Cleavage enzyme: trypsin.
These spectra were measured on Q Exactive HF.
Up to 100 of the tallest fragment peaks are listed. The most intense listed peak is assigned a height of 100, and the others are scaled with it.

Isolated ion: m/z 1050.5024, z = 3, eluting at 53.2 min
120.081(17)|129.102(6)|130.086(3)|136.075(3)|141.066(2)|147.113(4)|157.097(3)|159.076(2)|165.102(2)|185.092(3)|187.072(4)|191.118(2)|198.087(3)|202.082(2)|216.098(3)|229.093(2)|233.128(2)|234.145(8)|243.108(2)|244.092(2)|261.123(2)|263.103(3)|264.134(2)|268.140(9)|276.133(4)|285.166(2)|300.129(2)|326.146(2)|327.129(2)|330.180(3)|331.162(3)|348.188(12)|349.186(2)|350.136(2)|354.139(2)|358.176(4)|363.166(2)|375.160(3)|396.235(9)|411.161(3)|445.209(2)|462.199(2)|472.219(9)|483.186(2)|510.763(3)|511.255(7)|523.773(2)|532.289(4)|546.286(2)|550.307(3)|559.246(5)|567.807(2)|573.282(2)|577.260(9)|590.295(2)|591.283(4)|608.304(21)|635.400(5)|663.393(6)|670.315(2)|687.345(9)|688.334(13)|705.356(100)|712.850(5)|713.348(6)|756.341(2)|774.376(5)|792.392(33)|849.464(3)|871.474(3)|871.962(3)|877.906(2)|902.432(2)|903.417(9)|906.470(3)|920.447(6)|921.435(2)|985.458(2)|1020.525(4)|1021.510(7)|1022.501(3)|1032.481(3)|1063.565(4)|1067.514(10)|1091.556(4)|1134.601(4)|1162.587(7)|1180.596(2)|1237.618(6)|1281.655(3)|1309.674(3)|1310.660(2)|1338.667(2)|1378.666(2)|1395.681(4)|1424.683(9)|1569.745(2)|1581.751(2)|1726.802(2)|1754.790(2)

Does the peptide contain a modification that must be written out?
Yes. The peptide carries the following: cyclisation to pyroglutamate on the N-terminus.

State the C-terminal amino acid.
Lysine [K].

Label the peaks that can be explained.
y1 +K	147.11
y2 +S	234.15
y3 +N	348.19
y4 +Y	511.26
y5 +P	608.30
y6 +P	705.36
y7 +S	792.39
y8 +Q	920.45
y9 +F	1067.51
y10 +L	1180.60
y11 +G	1237.62
y12 +T	1338.67
y13 +G	1395.68
y15 +GE	1581.75
b2 +(pyro)-QR	268.14
b3 +K	396.24
b5 +PG	550.31
b6 +I	663.39
b8 +EG	849.46
b9 +G	906.47
b10 +N	1020.53
b10++	510.76
b11 +A	1091.56
b11++	546.29
b12 +A	1162.59
b13 +F	1309.67
b14 +D	1424.68
b14++	712.85
b18	1754.79
b18++	877.91
b21++ +GTG	985.46
y1-H2O	129.10
y1-NH3	130.09
y3-H2O	330.18
y3-NH3	331.16
y5-H2O	590.30
y5-NH3	591.28
y6-H2O	687.35
y6-NH3	688.33
y7-H2O	774.38
y8-H2O	902.43
y8-NH3	903.42
y13-NH3	1378.67
b12-NH3++	573.28
a6	635.40
a11	1063.57
a12	1134.60
a18	1726.80
internal GT-H2O	141.07
internal SP-CO	157.10
internal GT	159.08
internal SP	185.09
internal EG	187.07
internal QS-H2O	198.09
internal NS	202.08
internal QS	216.10
internal GGN	229.09
internal PY-CO	233.13
internal GNA	243.11
internal EGG	244.09
internal PY	261.12
internal FD	263.10
internal FQ	276.13
internal GGNA	300.13
internal FDS	350.14
internal PPY	358.18
internal FQS	363.17
internal SPPY	445.21
internal PYNS	462.20
internal PPYN	472.22
immonium F	120.08
immonium Y	136.08
b14++ iso1	713.35

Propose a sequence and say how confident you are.
(pyro)-QRKPGIEGGNAAFDSGGEGTGLFQSPPYNSK
Reliability: almost certain

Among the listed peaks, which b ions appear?
b2, b3, b5, b6, b8, b9, b10, b11, b12, b13, b14, b18 and b21.